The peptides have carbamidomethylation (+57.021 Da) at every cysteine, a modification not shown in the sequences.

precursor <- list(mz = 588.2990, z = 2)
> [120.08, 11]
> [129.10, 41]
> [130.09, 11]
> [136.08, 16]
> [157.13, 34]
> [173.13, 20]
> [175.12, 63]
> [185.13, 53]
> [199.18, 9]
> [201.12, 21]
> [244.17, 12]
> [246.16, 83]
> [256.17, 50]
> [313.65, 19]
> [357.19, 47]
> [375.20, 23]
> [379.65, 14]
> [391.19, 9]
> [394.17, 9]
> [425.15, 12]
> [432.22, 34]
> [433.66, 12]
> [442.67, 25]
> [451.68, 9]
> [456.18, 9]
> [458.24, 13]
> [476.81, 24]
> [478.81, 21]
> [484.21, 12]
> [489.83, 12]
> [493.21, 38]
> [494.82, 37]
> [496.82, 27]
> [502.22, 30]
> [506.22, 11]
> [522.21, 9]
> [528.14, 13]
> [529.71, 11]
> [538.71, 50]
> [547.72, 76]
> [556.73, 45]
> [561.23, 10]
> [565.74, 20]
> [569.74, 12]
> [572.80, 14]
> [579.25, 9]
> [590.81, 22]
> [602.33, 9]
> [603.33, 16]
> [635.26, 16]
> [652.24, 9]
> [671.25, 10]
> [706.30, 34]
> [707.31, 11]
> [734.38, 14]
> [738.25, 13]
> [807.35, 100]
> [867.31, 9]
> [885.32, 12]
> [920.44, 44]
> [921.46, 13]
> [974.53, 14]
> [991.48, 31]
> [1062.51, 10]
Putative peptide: LAAITAQ[+0.9840]DSER
Estimated confidence: 0.99
PTMs: deamidation on Q7 | Monoisotopic mass: 1174.5830 Da | Error: +0.4 ppm | Backbone bonds with an ion: 9 of 10
Identified fragments:
> [120.08, 11] unknown
> [129.10, 41] unknown
> [130.09, 11] unknown
> [136.08, 16] unknown
> [157.13, 34] a2
> [173.13, 20] unknown
> [175.12, 63] y1
> [185.13, 53] b2
> [199.18, 9] unknown
> [201.12, 21] unknown
> [244.17, 12] unknown
> [246.16, 83] unknown
> [256.17, 50] b3
> [313.65, 19] unknown
> [357.19, 47] unknown
> [375.20, 23] unknown
> [379.65, 14] unknown
> [391.19, 9] y3
> [394.17, 9] unknown
> [425.15, 12] unknown
> [432.22, 34] unknown
> [433.66, 12] unknown
> [442.67, 25] unknown
> [451.68, 9] unknown
> [456.18, 9] unknown
> [458.24, 13] unknown
> [476.81, 24] unknown
> [478.81, 21] unknown
> [484.21, 12] unknown
> [489.83, 12] unknown
> [493.21, 38] unknown
> [494.82, 37] unknown
> [496.82, 27] unknown
> [502.22, 30] unknown
> [506.22, 11] y4
> [522.21, 9] unknown
> [528.14, 13] unknown
> [529.71, 11] unknown
> [538.71, 50] unknown
> [547.72, 76] unknown
> [556.73, 45] unknown
> [561.23, 10] unknown
> [565.74, 20] unknown
> [569.74, 12] unknown
> [572.80, 14] unknown
> [579.25, 9] unknown
> [590.81, 22] unknown
> [602.33, 9] unknown
> [603.33, 16] unknown
> [635.26, 16] y5
> [652.24, 9] unknown
> [671.25, 10] unknown
> [706.30, 34] y6
> [707.31, 11] unknown
> [734.38, 14] unknown
> [738.25, 13] unknown
> [807.35, 100] y7
> [867.31, 9] unknown
> [885.32, 12] unknown
> [920.44, 44] y8
> [921.46, 13] unknown
> [974.53, 14] unknown
> [991.48, 31] y9
> [1062.51, 10] y10

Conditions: The protease used was trypsin. Measured on LTQ Orbitrap Elite (HCD).